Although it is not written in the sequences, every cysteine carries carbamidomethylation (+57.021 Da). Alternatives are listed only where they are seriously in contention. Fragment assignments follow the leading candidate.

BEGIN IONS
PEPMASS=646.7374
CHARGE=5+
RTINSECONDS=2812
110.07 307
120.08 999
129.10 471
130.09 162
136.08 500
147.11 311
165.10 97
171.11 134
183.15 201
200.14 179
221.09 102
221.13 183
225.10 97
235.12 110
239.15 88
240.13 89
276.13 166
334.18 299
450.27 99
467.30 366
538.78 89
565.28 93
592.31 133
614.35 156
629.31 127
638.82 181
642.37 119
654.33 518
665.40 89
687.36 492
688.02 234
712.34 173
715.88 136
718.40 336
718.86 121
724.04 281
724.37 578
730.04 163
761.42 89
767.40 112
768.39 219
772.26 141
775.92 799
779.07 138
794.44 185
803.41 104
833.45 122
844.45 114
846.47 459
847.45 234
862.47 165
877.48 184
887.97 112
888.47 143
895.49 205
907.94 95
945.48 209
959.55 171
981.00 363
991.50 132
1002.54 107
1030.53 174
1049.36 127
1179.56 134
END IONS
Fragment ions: 110.07 (imm(H)) | 120.08 (b2-H2O++) | 129.10 (y1-H2O) | 130.09 (y1-NH3) | 147.11 (y1) | 171.11 (int VA) | 225.10 (int SH) | 235.12 (int HP) | 239.15 (b2-H2O) | 240.13 (b2-NH3) | 276.13 (int FQ) | 450.27 (b4-NH3) | 467.30 (b4) | 592.31 (y16+++) | 642.37 (y6) | 654.33 (y18+++) | 665.40 (b6) | 687.36 (y19+++) | 730.04 (y20+++) | 775.92 (y14++) | 779.07 (y21+++) | 794.44 (b7) | 844.45 (y15++) | 877.48 (b8-H2O) | 887.97 (y16++) | 888.47 (y16++ M+1) | 895.49 (b8) | 945.48 (y17++) | 981.00 (y18++) | 1030.53 (y19++)
Suggested sequence: KQPIPTETFQVADSHPEVAQRVEPMGPLK, fairly high, 90%
Modifications: none; Formula: C143H229N39O44S; Monoisotopic mass: 3228.6601 Da; Error: -2.9 ppm; Intensity explained: 54%; Bonds covered: 13 of 28; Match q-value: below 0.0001; Source protein: Semaphorin-7A (Sema7a, Q9QUR8); Location: 368-396; Species: Mus musculus

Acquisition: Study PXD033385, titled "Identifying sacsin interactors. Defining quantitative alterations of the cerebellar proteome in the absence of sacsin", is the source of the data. The study's record names Homo sapiens and Mus musculus. Proteolytic enzyme: trypsin. Fragmented using HCD.